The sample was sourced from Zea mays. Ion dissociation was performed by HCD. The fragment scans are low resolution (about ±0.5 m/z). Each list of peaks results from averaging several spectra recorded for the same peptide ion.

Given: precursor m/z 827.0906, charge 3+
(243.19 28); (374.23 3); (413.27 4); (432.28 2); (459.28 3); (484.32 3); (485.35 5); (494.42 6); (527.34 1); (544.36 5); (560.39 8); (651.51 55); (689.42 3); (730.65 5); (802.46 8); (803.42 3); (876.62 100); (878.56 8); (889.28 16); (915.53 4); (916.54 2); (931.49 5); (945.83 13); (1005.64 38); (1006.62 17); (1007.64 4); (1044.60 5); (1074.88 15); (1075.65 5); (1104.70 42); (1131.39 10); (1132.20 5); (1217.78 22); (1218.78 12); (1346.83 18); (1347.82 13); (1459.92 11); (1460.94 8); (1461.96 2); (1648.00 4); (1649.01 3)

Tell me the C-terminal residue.
R, that is, arginine.

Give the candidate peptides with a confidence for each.
1) SMLEELEGMLEIVEPQPPGKPR: 99%

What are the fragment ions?
y6 at 651.51; y8 +PQ at 876.62; y9 +E at 1005.64; y10 +V at 1104.70; y11 +I at 1217.78; y12 +E at 1346.83; y13 +L at 1459.92; y13^2+ at 730.65; y15 +GM at 1648.00; y16^2+ +E at 889.28; y17^2+ +L at 945.83; y19^2+ +EE at 1074.88; y20^2+ +L at 1131.39; b14^2+ at 802.46; y9 13C at 1006.62; y11 13C at 1218.78; y12 13C at 1347.82; y13 13C at 1460.94; y15 13C at 1649.01

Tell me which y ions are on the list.
y6, y8, y9, y10, y11, y12, y13, y15, y16, y17, y19 and y20.

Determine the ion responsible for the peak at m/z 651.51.
The annotation at m/z 651.51 is y6, which stands for the last 6 residues (PPGKPR), charge 1+.

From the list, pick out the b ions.
b14.